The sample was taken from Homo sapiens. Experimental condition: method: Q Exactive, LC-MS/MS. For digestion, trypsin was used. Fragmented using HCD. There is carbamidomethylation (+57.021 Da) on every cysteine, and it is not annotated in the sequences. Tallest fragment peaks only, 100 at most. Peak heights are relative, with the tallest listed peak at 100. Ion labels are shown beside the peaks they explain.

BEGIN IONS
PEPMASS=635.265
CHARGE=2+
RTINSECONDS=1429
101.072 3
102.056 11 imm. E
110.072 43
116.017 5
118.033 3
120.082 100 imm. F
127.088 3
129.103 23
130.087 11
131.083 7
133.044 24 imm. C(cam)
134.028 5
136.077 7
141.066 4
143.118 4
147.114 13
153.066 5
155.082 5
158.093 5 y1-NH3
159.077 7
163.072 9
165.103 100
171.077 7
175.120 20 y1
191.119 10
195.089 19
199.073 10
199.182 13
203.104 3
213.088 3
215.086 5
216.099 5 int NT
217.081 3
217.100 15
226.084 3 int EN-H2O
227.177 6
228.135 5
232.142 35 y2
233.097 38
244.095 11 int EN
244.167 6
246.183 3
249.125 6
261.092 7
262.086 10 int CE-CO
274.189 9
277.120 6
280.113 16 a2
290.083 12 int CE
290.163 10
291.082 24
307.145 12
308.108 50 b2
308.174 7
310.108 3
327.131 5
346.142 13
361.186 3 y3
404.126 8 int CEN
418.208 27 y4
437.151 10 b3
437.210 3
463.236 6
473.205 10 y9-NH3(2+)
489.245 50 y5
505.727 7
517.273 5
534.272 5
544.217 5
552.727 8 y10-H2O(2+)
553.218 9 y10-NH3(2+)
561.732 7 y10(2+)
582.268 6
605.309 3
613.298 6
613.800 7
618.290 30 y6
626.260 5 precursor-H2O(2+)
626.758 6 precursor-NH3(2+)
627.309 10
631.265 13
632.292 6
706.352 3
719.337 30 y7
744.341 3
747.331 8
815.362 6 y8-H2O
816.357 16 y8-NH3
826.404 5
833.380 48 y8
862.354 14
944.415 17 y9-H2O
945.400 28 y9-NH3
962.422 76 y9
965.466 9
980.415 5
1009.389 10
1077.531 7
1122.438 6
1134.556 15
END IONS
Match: FCENTQ(deam)AGEGR [99%]
Modifications: deamidation on Q6
Bonds covered: 10 of 10